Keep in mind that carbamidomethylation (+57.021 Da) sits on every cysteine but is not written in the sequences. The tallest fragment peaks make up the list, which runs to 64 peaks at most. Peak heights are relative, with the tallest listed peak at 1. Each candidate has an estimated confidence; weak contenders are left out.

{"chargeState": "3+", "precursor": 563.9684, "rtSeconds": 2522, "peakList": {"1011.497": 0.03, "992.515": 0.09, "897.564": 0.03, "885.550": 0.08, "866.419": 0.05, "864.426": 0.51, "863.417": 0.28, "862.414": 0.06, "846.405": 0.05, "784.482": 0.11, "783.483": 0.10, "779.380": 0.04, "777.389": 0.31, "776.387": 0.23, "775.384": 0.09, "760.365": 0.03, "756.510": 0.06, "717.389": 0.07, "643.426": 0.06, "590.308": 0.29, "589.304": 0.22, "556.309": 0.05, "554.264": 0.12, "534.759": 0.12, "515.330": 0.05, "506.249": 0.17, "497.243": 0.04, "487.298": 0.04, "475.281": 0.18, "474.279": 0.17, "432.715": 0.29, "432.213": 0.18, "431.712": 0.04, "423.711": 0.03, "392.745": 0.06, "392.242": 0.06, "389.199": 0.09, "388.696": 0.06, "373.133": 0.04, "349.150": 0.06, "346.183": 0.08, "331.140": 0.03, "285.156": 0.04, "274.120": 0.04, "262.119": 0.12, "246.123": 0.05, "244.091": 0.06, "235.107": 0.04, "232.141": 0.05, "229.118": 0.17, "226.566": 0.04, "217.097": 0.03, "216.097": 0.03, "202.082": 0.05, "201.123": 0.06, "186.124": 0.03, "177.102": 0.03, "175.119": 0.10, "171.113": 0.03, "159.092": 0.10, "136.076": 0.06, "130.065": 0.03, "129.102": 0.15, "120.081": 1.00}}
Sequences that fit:
1) LGNVSNIQFTESRPK [50%]
Peak identities:
- immonium F, 120.081
- y1-18, 129.102
- b2, 171.113
- b3, 285.156
- y4, 487.298
- y6, 717.389
- y8, 992.515

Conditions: The sample analysed here came from Fervidobacterium pennivorans DSM 9078. The sample: strain: DSM 9078; genome: CP003260. Enzymatic digestion was performed using trypsin. Acquisition was done on Orbitrap Exploris 480.